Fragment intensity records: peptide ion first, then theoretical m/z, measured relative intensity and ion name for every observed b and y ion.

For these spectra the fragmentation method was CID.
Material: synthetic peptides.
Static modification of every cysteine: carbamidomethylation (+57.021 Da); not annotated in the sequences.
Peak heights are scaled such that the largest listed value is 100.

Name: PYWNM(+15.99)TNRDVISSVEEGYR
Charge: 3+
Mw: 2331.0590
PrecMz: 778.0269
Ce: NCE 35
masses: [261.12, 327.15, 338.18, 395.20, 420.20, 447.20, 463.71, 520.26, 524.25, 540.24, 561.25, 569.79, 597.75, 627.30, 647.29, 653.29, 703.83, 705.35, 708.28, 747.35, 752.36, 762.38, 790.86, 809.33, 812.90, 839.39, 840.40, 886.42, 904.92, 923.37, 926.42, 943.44, 969.44, 1036.48, 1039.51, 1079.48, 1118.01, 1138.57, 1194.50, 1253.60, 1293.57, 1406.65, 1409.70, 1493.68, 1523.74, 1580.72, 1679.78, 1885.87]
heights: [7, 1, 2, 13, 1, 7, 2, 3, 20, 9, 5, 1, 45, 3, 51, 48, 55, 10, 4, 28, 26, 6, 2, 2, 6, 33, 20, 8, 7, 1, 100, 32, 9, 94, 51, 6, 22, 8, 2, 3, 9, 4, 1, 1, 1, 1, 1, 1]
label: ["b2", "y5++", "y2", "y3", "y7++", "b3", "y8++", "y9++", "y4", "b8++", "b4", "y10++", "b9++", "y11++", "b10++", "y5", "b11++", "y12++", "b5", "b12++", "y6", "y13++", "b13++", "b6", "y14++", "y7", "b14++", "y15++", "b15++", "b7", "y8", "y16++", "b16++", "y17++", "y9", "b18++", "y18++", "y10", "b9", "y11", "b10", "b11", "y12", "b12", "y13", "b13", "b14", "y16"]

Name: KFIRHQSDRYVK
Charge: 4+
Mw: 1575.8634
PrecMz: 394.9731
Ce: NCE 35
masses: [147.11, 189.12, 195.13, 205.13, 228.14, 246.18, 256.47, 273.18, 276.17, 283.18, 299.16, 299.84, 338.18, 340.69, 341.71, 344.85, 384.21, 389.25, 390.22, 405.74, 409.24, 434.57, 444.57, 448.24, 449.26, 483.60, 506.77, 516.76, 545.36, 565.35, 584.82, 594.82, 666.35, 680.37, 682.41, 715.89, 767.40, 810.47, 895.46, 897.51]
heights: [1, 1, 1, 1, 1, 1, 1, 1, 1, 6, 1, 1, 1, 1, 1, 1, 3, 1, 1, 1, 1, 22, 1, 1, 1, 100, 2, 1, 1, 1, 1, 1, 1, 1, 1, 1, 1, 1, 1, 1]
label: ["y1", "y4+++", "b3++", "y3++", "b5+++", "y2", "y6+++", "b4++", "b2", "y4++", "y7+++", "b7+++", "b8+++", "y5++", "b5++", "y8+++", "y6++", "b3", "b9+++", "b6++", "y3", "y10+++", "b10+++", "y7++", "b7++", "y11+++", "b8++", "y8++", "b4", "y4", "b9++", "y9++", "b10++", "y5", "b5", "b11++", "y6", "b6", "y7", "b7"]

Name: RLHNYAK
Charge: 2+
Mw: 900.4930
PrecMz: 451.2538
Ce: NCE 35
masses: [147.11, 218.15, 248.13, 261.15, 270.19, 316.66, 342.68, 373.20, 378.20, 381.21, 407.25, 495.26, 521.29, 632.32, 684.36, 745.40, 755.39]
heights: [17, 14, 1, 17, 4, 3, 84, 4, 38, 19, 29, 13, 22, 5, 41, 4, 100]
label: ["y1", "y2", "y4++", "b4++", "b2", "y5++", "b5++", "y6++", "b6++", "y3", "b3", "y4", "b4", "y5", "b5", "y6", "b6"]

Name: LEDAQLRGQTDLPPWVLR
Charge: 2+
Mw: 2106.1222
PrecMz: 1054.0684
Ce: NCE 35
masses: [358.16, 387.27, 429.20, 506.26, 548.81, 557.26, 573.35, 614.30, 641.35, 670.34, 670.40, 719.37, 719.40, 767.46, 767.90, 775.94, 826.44, 839.97, 860.94, 875.49, 880.54, 883.46, 910.47, 933.01, 995.57, 997.53, 1011.52, 1096.61, 1112.57, 1224.67, 1227.60, 1281.69, 1340.68, 1437.73, 1437.80, 1534.79, 1550.88, 1678.94, 1720.87, 1749.98, 1819.93, 1865.00, 1933.02]
heights: [1, 1, 1, 1, 1, 1, 1, 1, 1, 3, 3, 1, 1, 23, 23, 1, 4, 1, 1, 38, 100, 1, 2, 11, 2, 1, 2, 2, 1, 1, 93, 8, 14, 1, 1, 1, 1, 1, 1, 1, 1, 1, 2]
label: ["b3", "y3", "b4", "b9++", "y9++", "b5", "y4", "b11++", "y11++", "b6", "y5", "b13++", "y12++", "y6", "b14++", "y13++", "b7", "y14++", "b15++", "y15++", "y7", "b8", "b16++", "y16++", "y8", "y17++", "b9", "y9", "b10", "y10", "b11", "y11", "b12", "b13", "y12", "b14", "y13", "y14", "b15", "y15", "b16", "y16", "b17"]

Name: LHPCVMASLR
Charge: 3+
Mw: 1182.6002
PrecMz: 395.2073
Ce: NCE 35
masses: [126.08, 144.61, 175.12, 188.12, 223.64, 251.15, 254.62, 288.20, 289.16, 304.15, 338.69, 348.20, 369.67, 375.24, 405.19, 418.71, 446.27, 448.71, 467.24, 505.25, 508.23, 535.77, 577.31, 607.30, 676.38, 738.34, 809.38]
heights: [1, 1, 4, 1, 9, 3, 2, 5, 28, 30, 5, 1, 100, 33, 36, 2, 89, 5, 8, 4, 7, 5, 28, 41, 1, 5, 1]
label: ["b2++", "y2++", "y1", "y3++", "y4++", "b2", "b4++", "y2", "y5++", "b5++", "y6++", "b3", "b6++", "y3", "b7++", "y7++", "y4", "b8++", "y8++", "b9++", "b4", "y9++", "y5", "b5", "y6", "b6", "b7"]

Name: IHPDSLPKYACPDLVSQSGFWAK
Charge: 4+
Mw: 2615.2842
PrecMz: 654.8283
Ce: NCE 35
masses: [218.15, 232.12, 251.15, 276.15, 332.18, 348.18, 348.20, 351.19, 404.23, 412.21, 428.21, 444.75, 455.72, 460.56, 463.23, 498.91, 505.26, 526.28, 550.26, 551.30, 561.80, 569.62, 598.63, 608.32, 619.31, 619.64, 641.32, 641.82, 663.35, 667.84, 670.33, 689.34, 689.68, 690.34, 695.35, 718.69, 738.36, 747.86, 760.40, 783.37, 789.39, 800.39, 804.40, 823.41, 853.93, 864.91, 888.49, 897.45, 910.44, 961.48, 977.48, 1004.99, 1009.51, 1033.50, 1034.02, 1077.54, 1107.04, 1122.59, 1200.08, 1235.60, 1237.62, 1379.68]
heights: [3, 1, 7, 1, 1, 1, 1, 1, 8, 3, 1, 1, 16, 1, 2, 14, 11, 1, 2, 7, 8, 47, 40, 34, 2, 2, 10, 19, 3, 1, 42, 4, 4, 2, 30, 1, 13, 47, 1, 17, 15, 22, 100, 17, 69, 1, 6, 10, 41, 5, 1, 1, 7, 2, 4, 1, 5, 1, 1, 1, 1, 1]
label: ["y2", "b4++", "b2", "y4++", "b6++", "y6++", "b3", "b9+++", "y3", "y7++", "b11+++", "b8++", "y8++", "b12+++", "b4", "b13+++", "y9++", "b9++", "b5", "y4", "y10++", "b15+++", "b16+++", "y5", "y11++", "y16+++", "b17+++", "b11++", "b6", "y12++", "b18+++", "b19+++", "y18+++", "b12++", "y6", "y19+++", "b20+++", "y13++", "b7", "y14++", "y21+++", "b21+++", "b14++", "y7", "b15++", "y15++", "b8", "b16++", "y8", "b17++", "y17++", "b18++", "y9", "b19++", "y18++", "y19++", "b20++", "y10", "b21++", "b22++", "y11", "b12"]